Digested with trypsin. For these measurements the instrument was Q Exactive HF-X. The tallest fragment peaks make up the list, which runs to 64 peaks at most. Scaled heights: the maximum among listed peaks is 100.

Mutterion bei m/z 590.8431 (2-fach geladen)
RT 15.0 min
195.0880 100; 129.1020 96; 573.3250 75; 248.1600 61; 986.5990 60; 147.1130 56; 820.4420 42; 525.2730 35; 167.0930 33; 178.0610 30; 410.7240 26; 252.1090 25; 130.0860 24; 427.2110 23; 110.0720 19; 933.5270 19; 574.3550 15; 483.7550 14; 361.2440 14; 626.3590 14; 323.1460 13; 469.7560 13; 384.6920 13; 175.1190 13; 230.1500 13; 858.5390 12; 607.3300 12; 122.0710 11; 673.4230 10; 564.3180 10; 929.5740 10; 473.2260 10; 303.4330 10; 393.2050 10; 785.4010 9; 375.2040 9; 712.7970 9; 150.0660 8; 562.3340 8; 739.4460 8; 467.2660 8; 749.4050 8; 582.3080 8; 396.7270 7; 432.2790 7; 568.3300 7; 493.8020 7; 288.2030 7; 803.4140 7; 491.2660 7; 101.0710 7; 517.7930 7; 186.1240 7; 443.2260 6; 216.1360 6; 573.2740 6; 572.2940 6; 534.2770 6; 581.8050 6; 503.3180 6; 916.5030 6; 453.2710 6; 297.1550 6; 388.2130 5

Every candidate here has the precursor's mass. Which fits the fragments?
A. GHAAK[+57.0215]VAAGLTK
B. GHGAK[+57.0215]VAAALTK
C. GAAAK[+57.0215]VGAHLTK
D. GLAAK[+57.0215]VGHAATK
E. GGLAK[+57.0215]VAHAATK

B. Match counts for b and y ions: 12 for A, 23 for B, 10 for C, 6 for D and 6 for E.

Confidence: 0.90
Fragment annotation:
ion	m/z
y(1)	147.1130
y(2)	248.1600
y(3)	361.2440
y(4)	432.2790
y(5)	503.3180
y(6)	574.3550
y(7)	673.4230
y(8)	858.5390
y(9)	929.5740
y(10)	986.5990
y(10)^2	493.8020
y(11)^2	562.3340
b(2)	195.0880
b(3)	252.1090
b(4)	323.1460
b(6)	607.3300
b(8)	749.4050
b(8)^2	375.2040
b(9)	820.4420
b(9)^2	410.7240
b(10)	933.5270
b(10)^2	467.2660
b(11)^2	517.7930
y(1)-H2O	129.1020
y(1)-NH3	130.0860
y(2)-H2O	230.1500
b(9)-NH3	803.4140
b(10)-NH3	916.5030
a(2)	167.0930
Imm-H	110.0720